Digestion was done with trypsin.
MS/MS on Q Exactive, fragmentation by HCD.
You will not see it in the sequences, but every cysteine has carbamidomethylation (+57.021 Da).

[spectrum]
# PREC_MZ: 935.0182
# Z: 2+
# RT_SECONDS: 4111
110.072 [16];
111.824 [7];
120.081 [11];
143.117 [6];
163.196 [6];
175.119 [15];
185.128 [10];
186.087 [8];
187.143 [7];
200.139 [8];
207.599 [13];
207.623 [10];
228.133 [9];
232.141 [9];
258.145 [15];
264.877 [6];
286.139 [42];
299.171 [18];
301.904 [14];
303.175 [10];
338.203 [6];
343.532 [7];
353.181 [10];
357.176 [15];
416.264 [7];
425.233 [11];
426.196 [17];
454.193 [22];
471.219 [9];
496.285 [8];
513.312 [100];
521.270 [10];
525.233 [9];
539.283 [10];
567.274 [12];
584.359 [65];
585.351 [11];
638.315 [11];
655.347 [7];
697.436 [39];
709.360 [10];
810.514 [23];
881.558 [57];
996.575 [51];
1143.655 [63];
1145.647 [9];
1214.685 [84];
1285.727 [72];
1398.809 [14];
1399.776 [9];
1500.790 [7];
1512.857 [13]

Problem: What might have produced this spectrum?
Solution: DGLANLAAFDALLAPIAGR [near certain]

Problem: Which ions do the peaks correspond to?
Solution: 513.312 y5, 1214.685 y12, 1285.727 y13, 584.359 y6, 1143.655 y11, 881.558 y9, 996.575 y10, 286.139 b3, 697.436 y7, 810.514 y8, 454.193 b5-NH3, 299.171 internal LAN, 175.119 y1, 258.145 a3, 357.176 b4, 1398.809 y14, 1512.857 y15, 567.274 b6-NH3, 638.315 b7-NH3, 120.081 immonium F, 303.175 y3, 185.128 internal LA, 709.360 b8-NH3, 471.219 b5, 228.133 internal NL, 232.141 y2, 496.285 y5-NH3, 200.139 internal NL-CO, 186.087 internal AN, 655.347 b7, 416.264 y4

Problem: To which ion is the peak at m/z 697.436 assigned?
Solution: The signal at m/z 697.436 corresponds to y7, namely the last 7 residues (LAPIAGR), charge 1+.

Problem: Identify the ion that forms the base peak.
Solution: m/z 513.312 corresponds to y5, i.e. the last 5 residues (PIAGR), charge 1+.